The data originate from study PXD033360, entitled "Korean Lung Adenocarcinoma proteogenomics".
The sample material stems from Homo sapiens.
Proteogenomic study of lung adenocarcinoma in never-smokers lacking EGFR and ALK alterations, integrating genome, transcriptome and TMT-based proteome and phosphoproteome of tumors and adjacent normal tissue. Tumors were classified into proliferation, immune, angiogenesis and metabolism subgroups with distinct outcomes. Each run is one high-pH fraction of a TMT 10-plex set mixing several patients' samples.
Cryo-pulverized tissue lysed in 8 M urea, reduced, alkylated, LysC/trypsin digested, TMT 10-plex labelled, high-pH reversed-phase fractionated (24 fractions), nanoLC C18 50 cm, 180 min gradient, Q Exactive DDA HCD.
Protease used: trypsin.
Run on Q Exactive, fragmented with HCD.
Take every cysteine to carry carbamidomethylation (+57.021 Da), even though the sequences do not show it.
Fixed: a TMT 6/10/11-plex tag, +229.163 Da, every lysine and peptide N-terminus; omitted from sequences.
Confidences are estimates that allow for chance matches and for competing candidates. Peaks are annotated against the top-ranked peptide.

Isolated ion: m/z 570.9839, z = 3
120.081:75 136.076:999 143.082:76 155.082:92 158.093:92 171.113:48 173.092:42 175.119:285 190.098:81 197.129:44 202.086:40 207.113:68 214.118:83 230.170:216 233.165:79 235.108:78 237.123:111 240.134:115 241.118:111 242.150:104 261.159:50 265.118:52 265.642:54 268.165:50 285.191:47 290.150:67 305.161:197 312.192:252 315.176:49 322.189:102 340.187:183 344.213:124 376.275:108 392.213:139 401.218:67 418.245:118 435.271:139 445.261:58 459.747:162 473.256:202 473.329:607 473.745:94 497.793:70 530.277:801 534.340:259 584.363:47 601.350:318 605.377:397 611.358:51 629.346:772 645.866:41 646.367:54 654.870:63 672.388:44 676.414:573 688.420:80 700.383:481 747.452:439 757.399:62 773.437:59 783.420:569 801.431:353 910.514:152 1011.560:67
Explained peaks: 175.119 y1, 322.189 y2, 435.271 y3, 534.340 y4, 605.377 y5, 676.414 y6, 747.452 y7, 910.514 y8, 1011.560 y9, 344.213 b1, 473.256 b2, 530.277 b3, 629.346 b4, 700.383 b5, 801.431 b6, 158.093 y1-17, 305.161 y2-17, 418.245 y3-17, 783.420 b6-18, 445.261 a2, 601.350 a4, 672.388 a5, 773.437 a6, 143.082 internal AA, 155.082 internal AT-18, 171.113 internal VA, 173.092 internal AT, 207.113 internal YA-28, 214.118 internal AAA, 233.165 internal LF-28, 235.108 internal YA, 237.123 internal TY-28, 242.150 internal AAV, 261.159 internal LF, 265.118 internal TY, 120.081 immonium F, 136.076 immonium Y, 230.170 tag ion
Peptide matches:
  NEGVATYAAAVLFR (0.99)
Modified residues: only the fixed ones | Molecular formula: C75[13C]4H124N19[15N]O22 | Calculated mass: 1709.9304 Da | Explained intensity: 76% | Cleavages seen: 13 of 13 | Protein: Catenin beta-1 (CTNNB1, P35222) | Location: 648-661 | Protein's organism: Homo sapiens | Observed mass: 1709.930 Da